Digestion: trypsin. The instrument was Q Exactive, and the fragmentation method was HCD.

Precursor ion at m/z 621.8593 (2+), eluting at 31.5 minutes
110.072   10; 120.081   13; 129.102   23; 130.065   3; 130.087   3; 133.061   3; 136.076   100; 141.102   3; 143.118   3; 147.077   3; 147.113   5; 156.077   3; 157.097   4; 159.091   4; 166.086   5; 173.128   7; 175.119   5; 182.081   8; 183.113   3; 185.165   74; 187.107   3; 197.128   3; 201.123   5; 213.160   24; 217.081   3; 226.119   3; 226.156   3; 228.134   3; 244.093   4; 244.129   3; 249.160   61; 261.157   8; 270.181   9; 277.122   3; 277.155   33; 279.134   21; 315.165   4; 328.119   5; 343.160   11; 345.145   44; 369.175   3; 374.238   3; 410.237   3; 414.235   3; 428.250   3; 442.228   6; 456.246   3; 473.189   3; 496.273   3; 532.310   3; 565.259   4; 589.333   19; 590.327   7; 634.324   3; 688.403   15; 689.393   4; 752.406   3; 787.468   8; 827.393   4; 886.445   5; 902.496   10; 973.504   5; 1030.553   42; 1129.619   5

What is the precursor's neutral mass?
Applying (m/z − 1.00728) × 2 yields 1241.704 Da.

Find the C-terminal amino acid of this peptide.
K (lysine).

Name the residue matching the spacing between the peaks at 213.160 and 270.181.
For a gap of 57.021, the match is glycine (G), with residue mass 57.021.

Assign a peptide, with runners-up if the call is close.
IVGADVVGGTINK
Certainty: confident
Could also be: none

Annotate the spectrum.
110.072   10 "?"; 120.081   13 "?"; 129.102   23 "y1-H2O"; 130.065   3 "?"; 130.087   3 "y1-NH3"; 133.061   3 "?"; 136.076   100 "?"; 141.102   3 "?"; 143.118   3 "?"; 147.077   3 "?"; 147.113   5 "y1"; 156.077   3 "?"; 157.097   4 "?"; 159.091   4 "?"; 166.086   5 "?"; 173.128   7 "?"; 175.119   5 "?"; 182.081   8 "?"; 183.113   3 "?"; 185.165   74 "a2"; 187.107   3 "?"; 197.128   3 "?"; 201.123   5 "?"; 213.160   24 "b2"; 217.081   3 "?"; 226.119   3 "?"; 226.156   3 "?"; 228.134   3 "int. VGA"; 244.093   4 "int. GAD"; 244.129   3 "y2-NH3"; 249.160   61 "?"; 261.157   8 "y2"; 270.181   9 "b3"; 277.122   3 "?"; 277.155   33 "?"; 279.134   21 "?"; 315.165   4 "int. VGGT"; 328.119   5 "?"; 343.160   11 "int. VGAD"; 345.145   44 "?"; 369.175   3 "?"; 374.238   3 "y3"; 410.237   3 "?"; 414.235   3 "?"; 428.250   3 "a5"; 442.228   6 "?"; 456.246   3 "b5"; 473.189   3 "?"; 496.273   3 "?"; 532.310   3 "y5"; 565.259   4 "?"; 589.333   19 "y6"; 590.327   7 "?"; 634.324   3 "?"; 688.403   15 "y7"; 689.393   4 "?"; 752.406   3 "?"; 787.468   8 "y8"; 827.393   4 "?"; 886.445   5 "?"; 902.496   10 "y9"; 973.504   5 "?"; 1030.553   42 "y11"; 1129.619   5 "y12"

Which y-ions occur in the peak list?
y1, y2, y3, y5, y6, y7, y8, y9, y11 and y12.

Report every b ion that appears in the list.
b2, b3 and b5.

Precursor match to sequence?
Compared with the calculated m/z (621.8563), the error amounts to +4.9 ppm.